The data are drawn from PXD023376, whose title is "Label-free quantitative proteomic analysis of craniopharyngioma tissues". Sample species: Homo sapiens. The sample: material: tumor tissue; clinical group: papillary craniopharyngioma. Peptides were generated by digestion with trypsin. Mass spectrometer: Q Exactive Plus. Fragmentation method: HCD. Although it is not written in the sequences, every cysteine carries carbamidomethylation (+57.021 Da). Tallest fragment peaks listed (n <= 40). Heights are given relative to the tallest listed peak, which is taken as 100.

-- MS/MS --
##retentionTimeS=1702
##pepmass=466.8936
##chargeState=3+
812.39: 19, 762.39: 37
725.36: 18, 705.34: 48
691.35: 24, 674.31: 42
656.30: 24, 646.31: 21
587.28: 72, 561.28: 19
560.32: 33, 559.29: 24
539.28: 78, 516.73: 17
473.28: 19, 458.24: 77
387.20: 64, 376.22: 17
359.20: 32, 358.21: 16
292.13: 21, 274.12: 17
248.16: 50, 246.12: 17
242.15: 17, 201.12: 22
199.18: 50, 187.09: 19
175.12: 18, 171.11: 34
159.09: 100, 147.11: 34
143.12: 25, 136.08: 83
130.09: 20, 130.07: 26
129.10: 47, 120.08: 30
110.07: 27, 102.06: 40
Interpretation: RTEAESWYQTK (0.99)
Molecular formula: C61H91N17O21 | Calculated monoisotopic mass: 1397.6575 Da | Precursor error: +1.0 ppm | Intensity explained: 65% | Species: Homo sapiens | Neutral mass: 1397.659 Da | Specificity: one end was not made by the enzyme | Residues whose order the peaks leave open: R1-E3
Annotated peaks: 102.06 imm E | 129.10 y_1-H2O | 130.09 y_1-NH3 | 136.08 imm Y | 147.11 y_1 | 159.09 imm W | 246.12 internal-SW-CO | 248.16 y_2 | 274.12 internal-SW | 292.13 internal-YQ | 358.21 y_3-H2O | 359.20 y_3-NH3 | 376.22 y_3 | 387.20 b_3 | 458.24 b_4 | 539.28 y_4 | 587.28 b_5 | 646.31 a_6 | 656.30 b_6-H2O | 674.31 b_6 | 725.36 y_5 | 812.39 y_6